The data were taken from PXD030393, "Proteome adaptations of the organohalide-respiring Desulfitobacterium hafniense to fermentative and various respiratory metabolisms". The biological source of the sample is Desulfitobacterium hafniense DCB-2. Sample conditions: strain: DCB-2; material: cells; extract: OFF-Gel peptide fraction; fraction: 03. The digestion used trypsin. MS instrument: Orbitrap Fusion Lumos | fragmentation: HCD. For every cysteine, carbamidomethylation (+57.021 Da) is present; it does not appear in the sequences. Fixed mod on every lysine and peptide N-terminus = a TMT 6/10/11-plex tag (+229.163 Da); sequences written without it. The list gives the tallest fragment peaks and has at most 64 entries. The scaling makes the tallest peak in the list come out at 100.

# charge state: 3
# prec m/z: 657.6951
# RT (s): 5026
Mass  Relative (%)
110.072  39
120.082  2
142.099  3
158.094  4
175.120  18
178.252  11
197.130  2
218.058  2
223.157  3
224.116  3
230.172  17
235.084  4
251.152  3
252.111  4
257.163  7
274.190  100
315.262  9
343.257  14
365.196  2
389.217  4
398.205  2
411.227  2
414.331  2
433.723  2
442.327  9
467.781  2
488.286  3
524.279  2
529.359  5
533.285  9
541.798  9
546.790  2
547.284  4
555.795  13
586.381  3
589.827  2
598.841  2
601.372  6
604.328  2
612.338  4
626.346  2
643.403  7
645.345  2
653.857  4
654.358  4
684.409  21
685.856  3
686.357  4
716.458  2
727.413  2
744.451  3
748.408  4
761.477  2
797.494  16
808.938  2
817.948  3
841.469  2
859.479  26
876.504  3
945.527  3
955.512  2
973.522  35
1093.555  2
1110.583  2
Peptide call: IVSGGTDNHLM[Oxidation]LVDVR (confidence 99%)
Modified residues: oxidation on M11
Monoisotopic mass: 1970.0458 Da
Precursor error: +9.0 ppm
Matched intensity: 83%
Source protein: Serine hydroxymethyltransferase (glyA, B8FZ69)
Protein positions: 307-322
Stretches of unproven order: none
Fragment ions:
110.072  imm. H
158.094  y1-NH3+
175.120  y1+
223.157  int. HL-CO
224.116  int. NH-CO
230.172  whole tag
251.152  int. HL
252.111  int. NH
257.163  y2-NH3+
274.190  y2+
315.262  a1+
343.257  b1+
365.196  int. NHL
389.217  y3+
414.331  a2+
442.327  b2+
488.286  y4+
529.359  b3+
546.790  b9-H2O++
547.284  b9-NH3++
555.795  b9++
586.381  b4+
601.372  y5+
612.338  b10++
643.403  b5+
684.409  y6-CH4SO+
685.856  b11++
686.357  b11++ isotope
716.458  a6+
744.451  b6+
748.408  y6+
797.494  y7-CH4SO+
841.469  b7-H2O+
859.479  b7+
945.527  a8+
955.512  b8-H2O+
973.522  b8+
1093.555  b9-NH3+
1110.583  b9+